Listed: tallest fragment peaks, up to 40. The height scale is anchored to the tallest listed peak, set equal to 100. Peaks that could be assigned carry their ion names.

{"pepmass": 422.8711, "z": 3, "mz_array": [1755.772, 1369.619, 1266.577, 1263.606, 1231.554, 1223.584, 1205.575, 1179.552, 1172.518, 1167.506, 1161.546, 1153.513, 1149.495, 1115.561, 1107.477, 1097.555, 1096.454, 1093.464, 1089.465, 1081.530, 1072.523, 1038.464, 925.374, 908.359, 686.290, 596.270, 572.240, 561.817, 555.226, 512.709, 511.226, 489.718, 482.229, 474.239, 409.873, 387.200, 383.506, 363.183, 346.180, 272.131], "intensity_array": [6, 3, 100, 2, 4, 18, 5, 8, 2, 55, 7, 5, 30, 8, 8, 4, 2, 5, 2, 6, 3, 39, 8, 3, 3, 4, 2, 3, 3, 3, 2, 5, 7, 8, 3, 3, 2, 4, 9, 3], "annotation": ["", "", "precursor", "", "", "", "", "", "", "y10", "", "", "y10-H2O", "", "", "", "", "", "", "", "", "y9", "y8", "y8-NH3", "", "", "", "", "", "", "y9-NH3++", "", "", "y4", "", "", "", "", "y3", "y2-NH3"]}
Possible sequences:
  VEIIANDQGNR with a potassium ion in place of a proton (+37.956 Da); the site is not settled (moderate)
  VEILANDQGNR and a potassium ion in place of a proton (+37.956 Da), position not fixed by the fragments (very low)
The sequence fits with Ile and with Leu.
Measured neutral mass: 1265.591 Da

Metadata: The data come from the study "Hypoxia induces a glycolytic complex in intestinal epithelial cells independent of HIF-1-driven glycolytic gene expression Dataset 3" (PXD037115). The sample was sourced from Homo sapiens. Sample conditions: strain: Caco-2; material: cells. The digest was prepared with trypsin. Analysis was carried out on Q Exactive. Multiply charged fragments may be listed at their singly charged m/z, since the data were charge-deconvoluted.